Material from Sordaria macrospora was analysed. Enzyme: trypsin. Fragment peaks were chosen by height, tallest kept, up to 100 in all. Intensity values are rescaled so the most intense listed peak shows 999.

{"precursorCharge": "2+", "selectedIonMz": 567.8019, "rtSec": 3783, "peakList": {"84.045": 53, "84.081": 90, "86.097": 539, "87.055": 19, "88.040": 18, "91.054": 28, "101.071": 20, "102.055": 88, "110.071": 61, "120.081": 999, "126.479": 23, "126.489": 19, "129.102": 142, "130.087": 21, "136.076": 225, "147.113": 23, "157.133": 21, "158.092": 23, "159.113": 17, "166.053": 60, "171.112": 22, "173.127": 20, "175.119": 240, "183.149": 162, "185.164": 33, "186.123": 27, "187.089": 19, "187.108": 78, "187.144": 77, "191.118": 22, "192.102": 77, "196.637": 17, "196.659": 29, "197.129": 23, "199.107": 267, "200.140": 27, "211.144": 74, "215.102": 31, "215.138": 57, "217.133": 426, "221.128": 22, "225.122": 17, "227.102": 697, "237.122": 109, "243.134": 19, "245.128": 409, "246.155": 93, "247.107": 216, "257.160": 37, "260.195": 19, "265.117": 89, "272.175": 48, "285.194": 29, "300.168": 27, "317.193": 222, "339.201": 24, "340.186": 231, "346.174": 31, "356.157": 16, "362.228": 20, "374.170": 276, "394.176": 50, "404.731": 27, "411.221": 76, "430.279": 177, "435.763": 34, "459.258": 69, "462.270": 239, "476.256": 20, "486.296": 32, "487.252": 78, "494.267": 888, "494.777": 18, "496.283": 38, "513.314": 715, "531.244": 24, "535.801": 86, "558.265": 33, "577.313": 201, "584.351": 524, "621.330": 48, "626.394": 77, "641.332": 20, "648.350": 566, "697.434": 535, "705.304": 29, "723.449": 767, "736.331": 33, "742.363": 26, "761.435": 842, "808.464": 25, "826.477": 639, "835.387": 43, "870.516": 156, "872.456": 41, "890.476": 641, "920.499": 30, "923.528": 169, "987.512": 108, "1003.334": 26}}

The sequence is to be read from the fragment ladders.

In neutral form, the 2+ precursor at m/z 567.8019 has a mass of 1133.589 Da.

y ions in order from the C-terminus, measured from water plus a proton (19.018):
y1 175.119: +156.101 = R
y2 246.155: +71.036 = A
y3 317.193: +71.038 = A
y4 430.279: +113.086 = L/I
y5 577.313: +147.034 = M(+15.99)
y6 648.350: +71.037 = A
y7 761.435: +113.085 = L/I
y8 890.476: +129.041 = E
The gap from the last y ion to the whole peptide (MH+) is 244.12, which corresponds to maybe F + P, or L/I + M; order not shown

With a proton (1.007) as the starting point, the b ladder from the N-terminus reads:
b2 245.128: +244.121 = maybe F + P, or L/I + M; order not shown
b3 374.170: +129.042 = E
b4 487.252: +113.082 = L/I

Partial sequence: [244.121]ELAM[Oxidation]LAAR. Read L as L or I.

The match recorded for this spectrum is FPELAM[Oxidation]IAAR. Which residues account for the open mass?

- FP: calculated 244.121, observed 244.121
The peptide's calculated mass is 1133.590 Da.

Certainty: 0.99
Peak assignments:
  84.05 imm(E-H2O)
  86.10 imm(L/I)
  102.06 imm(E)
  120.08 imm(F)
  158.09 y1-NH3
  175.12 y1
  199.11 internal PE-CO
  215.14 internal EL-CO
  217.13 a2
  225.12 internal EL-H2O
  227.10 internal PE
  243.13 internal EL
  245.13 b2
  246.16 y2
  300.17 y3-NH3
  317.19 y3
  340.19 internal PEL
  346.17 a3
  356.16 b3-H2O
  374.17 b3
  411.22 internal PELA
  430.28 y4
  459.26 a4
  462.27 y9-CH4SO 2+
  487.25 b4
  494.27 y9 2+
  535.80 precursor-CH4SO 2+
  577.31 y5
  584.35 y6-CH4SO
  641.33 b6-CH4SO
  648.35 y6
  697.43 y7-CH4SO
  761.44 y7
  826.48 y8-CH4SO
  872.46 y8-H2O
  890.48 y8
  923.53 y9-CH4SO
Probably co-isolated: YTFPIPIQR [z=2] - b2 265.12, y4 513.31, y5 626.39, y6 723.45, y7 870.52